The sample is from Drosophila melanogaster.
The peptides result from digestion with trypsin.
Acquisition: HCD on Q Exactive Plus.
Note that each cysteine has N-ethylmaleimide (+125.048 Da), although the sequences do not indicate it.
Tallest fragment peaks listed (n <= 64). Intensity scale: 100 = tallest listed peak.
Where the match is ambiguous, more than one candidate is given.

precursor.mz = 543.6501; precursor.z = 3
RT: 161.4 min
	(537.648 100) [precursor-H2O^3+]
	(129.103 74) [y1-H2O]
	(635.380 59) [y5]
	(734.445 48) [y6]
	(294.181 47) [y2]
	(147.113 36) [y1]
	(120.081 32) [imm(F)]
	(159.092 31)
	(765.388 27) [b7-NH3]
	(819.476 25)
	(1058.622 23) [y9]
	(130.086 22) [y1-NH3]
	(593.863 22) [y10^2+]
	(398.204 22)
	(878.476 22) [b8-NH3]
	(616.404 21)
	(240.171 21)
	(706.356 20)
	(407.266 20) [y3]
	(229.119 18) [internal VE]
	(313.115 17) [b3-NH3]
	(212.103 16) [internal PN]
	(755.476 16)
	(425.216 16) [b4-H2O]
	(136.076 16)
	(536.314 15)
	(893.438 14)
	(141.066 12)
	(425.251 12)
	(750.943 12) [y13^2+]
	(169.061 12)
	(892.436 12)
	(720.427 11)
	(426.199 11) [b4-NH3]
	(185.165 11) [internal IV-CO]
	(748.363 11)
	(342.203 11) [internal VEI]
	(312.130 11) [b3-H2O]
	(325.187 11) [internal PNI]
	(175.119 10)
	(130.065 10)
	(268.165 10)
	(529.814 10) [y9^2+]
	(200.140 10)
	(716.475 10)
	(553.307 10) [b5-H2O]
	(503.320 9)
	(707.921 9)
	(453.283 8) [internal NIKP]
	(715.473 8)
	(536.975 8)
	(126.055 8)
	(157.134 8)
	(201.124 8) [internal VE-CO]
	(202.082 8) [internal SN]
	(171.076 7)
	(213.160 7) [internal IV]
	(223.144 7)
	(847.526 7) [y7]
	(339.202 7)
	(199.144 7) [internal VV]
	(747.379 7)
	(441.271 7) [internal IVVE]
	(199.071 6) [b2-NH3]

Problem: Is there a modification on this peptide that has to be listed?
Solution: No reportable modification.

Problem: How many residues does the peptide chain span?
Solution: Number of residues: 14.

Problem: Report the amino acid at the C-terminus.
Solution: Lysine, symbol K.

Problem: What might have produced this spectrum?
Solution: QSNIKPNIVVEIFK
Estimated confidence: 99%

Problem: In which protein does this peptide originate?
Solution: Eukaryotic translation initiation factor 4 gamma 2 (dNAT1, Q5KTT4), residues 1233 to 1246; it is shared, with other genes numbering 2.

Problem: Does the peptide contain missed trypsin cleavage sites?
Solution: No site was missed.